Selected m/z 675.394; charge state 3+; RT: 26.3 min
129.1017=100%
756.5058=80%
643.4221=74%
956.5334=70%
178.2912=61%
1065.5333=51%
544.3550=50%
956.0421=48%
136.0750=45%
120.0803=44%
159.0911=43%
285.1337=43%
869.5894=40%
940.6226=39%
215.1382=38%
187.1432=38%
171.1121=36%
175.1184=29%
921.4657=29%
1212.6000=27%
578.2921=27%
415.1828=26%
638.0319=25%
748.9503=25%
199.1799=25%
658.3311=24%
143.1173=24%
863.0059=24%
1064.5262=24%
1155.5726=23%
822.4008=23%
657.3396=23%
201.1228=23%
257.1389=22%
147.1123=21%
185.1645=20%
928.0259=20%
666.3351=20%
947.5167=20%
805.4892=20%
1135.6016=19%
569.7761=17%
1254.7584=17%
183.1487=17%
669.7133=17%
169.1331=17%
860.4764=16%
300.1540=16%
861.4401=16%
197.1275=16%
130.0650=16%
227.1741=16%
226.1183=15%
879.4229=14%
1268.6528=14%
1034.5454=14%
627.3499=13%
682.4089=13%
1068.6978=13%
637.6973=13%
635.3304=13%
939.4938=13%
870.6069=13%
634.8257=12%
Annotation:
ion	m/z
y1	147.1123
y4	544.3550
y5	643.4221
y6	756.5058
y7	869.5894
y8	940.6226
y9	1068.6978
y10	1254.7584
y12++	748.9503
y13++	805.4892
y14++	863.0059
y16++	956.0421
y16+++	637.6973
b2	171.1121
b3	300.1540
b4	415.1828
b10	1155.5726
b10++	578.2921
b11	1268.6528
b11++	634.8257
y1-H2O	129.1017
y16-NH3++	947.5167
b10-NH3++	569.7761
a2	143.1173
parent-NH3+++	669.7133
internal-LL-CO	199.1799
internal-LL	227.1741
imm W	159.0911
b11++ iso1	635.3304
y16+++ iso1	638.0319
Possible peptides:
#1 LGEDLNKWQALLVQIRK [99%]
Formula: C92H154N26O25 | Backbone bonds with an ion: 13 of 16 | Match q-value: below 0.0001 | Protein match: Cytoplasmic dynein 1 heavy chain 1 (Dync1h1, Q9JHU4) | Precursor neutral mass: 2023.160 Da | Stretches of unproven order: N6-K7, Q14-R16

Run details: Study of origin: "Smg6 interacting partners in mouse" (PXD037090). The biological material was derived from Mus musculus. Experimental condition: material: chromatoid body from testis; genotype: Smg6 germ-cell conditional knockout (Ngn3-Cre); extract: DDX4 immunoprecipitation (chromatoid body isolation). The digesting enzyme was trypsin. MS/MS on LTQ Orbitrap Elite, fragmentation by HCD.